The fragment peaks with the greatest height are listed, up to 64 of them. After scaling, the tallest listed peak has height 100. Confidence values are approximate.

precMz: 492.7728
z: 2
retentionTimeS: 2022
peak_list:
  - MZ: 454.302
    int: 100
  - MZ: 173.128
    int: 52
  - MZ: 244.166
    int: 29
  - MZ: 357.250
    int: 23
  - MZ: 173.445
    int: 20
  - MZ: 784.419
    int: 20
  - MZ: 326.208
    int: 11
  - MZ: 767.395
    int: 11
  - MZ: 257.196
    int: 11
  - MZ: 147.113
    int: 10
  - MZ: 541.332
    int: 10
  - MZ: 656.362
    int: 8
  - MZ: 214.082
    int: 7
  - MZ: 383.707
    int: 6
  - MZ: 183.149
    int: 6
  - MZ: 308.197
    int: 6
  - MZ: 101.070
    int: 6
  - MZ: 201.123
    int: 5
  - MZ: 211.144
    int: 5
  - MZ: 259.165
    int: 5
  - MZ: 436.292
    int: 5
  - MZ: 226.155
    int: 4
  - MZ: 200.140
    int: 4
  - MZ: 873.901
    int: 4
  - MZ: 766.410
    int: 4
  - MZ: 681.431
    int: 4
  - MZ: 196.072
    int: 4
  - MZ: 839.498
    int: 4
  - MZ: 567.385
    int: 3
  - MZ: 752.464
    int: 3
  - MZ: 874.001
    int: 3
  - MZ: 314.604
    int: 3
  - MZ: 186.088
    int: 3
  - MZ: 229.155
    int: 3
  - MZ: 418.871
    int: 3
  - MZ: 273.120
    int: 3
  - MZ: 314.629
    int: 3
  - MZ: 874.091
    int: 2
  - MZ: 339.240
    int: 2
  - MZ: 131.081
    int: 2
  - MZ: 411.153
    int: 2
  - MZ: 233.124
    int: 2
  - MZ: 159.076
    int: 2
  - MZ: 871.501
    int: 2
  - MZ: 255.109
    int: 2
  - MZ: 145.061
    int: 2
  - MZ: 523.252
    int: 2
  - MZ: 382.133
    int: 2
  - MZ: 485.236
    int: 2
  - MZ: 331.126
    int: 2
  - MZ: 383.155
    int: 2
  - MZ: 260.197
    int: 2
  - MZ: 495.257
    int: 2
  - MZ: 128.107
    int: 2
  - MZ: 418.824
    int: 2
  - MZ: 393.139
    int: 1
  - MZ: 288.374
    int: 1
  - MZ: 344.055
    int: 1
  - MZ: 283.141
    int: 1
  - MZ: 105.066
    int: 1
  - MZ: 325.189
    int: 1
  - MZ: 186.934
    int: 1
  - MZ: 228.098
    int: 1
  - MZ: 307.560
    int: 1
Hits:
  SIQDSPLPK [confident, 99%]
Formula: C43H73N11O15 | Calculated monoisotopic mass: 983.5288 Da | Backbone bonds with an ion: 7 of 8 | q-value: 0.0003 | Protein match: Tubulin-specific chaperone C (TBCC, Q15814) | Protein positions: 164-172 | Species: Homo sapiens | Measured neutral mass: 983.531 Da | Order not fixed by the main ion series: S1-I2
What each peak is:
m/z 147.113: y1
m/z 244.166: y2
m/z 357.250: y3
m/z 454.302: y4
m/z 541.332: y5
m/z 656.362: y6
m/z 784.419: y7
m/z 201.123: b2
m/z 226.155: y2-18
m/z 339.240: y3-18
m/z 436.292: y4-18
m/z 766.410: y7-18
m/z 767.395: y7-17
m/z 383.707: y7-18^2+
m/z 173.128: a2
m/z 183.149: internal PL-28
m/z 211.144: internal PL
m/z 308.197: internal PLP
m/z 331.126: internal QDS
m/z 101.070: imm(Q)
Probable co-eluting peptide: GSSANIPPLK, charge 2, m/z 492.28; its peaks: b2 145.061, y2 260.197, y5 567.385, y6 681.431, y7 752.464, y8 839.498

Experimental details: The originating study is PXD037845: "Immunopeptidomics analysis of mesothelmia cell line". The material is from Homo sapiens. The peptides under study were measured in the absence of a protease digestion step. Mass spectrometer: Orbitrap Fusion.